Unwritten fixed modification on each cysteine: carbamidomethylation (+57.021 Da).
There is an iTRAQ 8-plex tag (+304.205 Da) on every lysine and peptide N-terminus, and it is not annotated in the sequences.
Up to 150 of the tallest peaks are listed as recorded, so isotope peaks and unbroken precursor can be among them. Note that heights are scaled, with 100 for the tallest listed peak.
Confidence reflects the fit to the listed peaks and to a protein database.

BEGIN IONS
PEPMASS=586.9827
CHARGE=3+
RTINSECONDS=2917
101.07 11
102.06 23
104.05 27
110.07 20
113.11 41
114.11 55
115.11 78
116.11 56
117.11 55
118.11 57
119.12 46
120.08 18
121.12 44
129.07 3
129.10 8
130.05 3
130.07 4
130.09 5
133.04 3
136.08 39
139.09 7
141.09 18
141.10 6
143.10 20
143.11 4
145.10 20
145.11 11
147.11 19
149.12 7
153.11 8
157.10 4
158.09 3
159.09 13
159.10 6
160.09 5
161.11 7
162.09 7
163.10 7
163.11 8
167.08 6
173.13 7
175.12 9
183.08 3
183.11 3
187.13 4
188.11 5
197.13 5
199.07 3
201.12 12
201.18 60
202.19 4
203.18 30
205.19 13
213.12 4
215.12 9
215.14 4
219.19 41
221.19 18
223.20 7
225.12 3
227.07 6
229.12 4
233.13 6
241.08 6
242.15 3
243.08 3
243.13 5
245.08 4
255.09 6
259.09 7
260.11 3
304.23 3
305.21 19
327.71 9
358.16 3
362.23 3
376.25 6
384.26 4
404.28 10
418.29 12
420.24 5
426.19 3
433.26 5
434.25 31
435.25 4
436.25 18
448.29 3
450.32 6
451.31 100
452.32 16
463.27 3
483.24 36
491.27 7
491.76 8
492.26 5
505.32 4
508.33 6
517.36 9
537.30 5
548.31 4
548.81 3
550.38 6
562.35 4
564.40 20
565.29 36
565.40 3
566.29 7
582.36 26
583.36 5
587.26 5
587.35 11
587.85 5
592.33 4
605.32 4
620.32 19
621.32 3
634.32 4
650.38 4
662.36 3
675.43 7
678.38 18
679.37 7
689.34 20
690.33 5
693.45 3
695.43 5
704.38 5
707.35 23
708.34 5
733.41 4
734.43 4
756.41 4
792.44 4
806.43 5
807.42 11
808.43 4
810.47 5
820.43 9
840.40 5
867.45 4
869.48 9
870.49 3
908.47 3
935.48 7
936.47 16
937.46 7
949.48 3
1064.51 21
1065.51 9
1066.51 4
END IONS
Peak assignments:
451.31,y1
115.11,reporter ion
118.11,reporter ion
116.11,reporter ion
114.11,reporter ion
117.11,reporter ion
119.12,reporter ion
121.12,reporter ion
113.11,reporter ion
434.25,b1
104.05,imm. M
582.36,y2
102.06,imm. E
707.35,b4
1064.51,b7
689.34,b4-H2O
305.21,cleaved tag
620.32,b3
452.32,y1 iso1
820.43,b5
1065.51,b7 iso1
491.27,b2
695.43,y3
583.36,y2 iso1
810.47,y4
435.25,b1 iso1
592.33,a3
792.44,a5
358.16,int. LED
949.48,b6
621.32,b3 iso1
Peptide candidates:
- EGESLEDLMK, probability 99%
PTMs: only the fixed ones; Molecular formula: C61[13C]14H127N17[15N]2O26S; Theoretical neutral mass: 1757.9331 Da; Share of listed intensity explained: 45%; Backbone bonds with an ion: 9 of 9; Source protein: Plastin-2 (LCP1, P13796); Taxon: Homo sapiens
Further peaks fit a co-eluting peptide: MELQEMQLK (3+), giving y2 564.40, b2 565.29, b3 678.38, b4 806.43, b5 935.48, b6 1066.51

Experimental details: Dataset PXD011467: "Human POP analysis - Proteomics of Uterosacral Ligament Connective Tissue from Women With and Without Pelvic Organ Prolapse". Sample: Homo sapiens. Experimental condition: material: uterosacral ligament connective tissue. Enzyme used for proteolysis: trypsin. For these measurements the instrument was Q Exactive.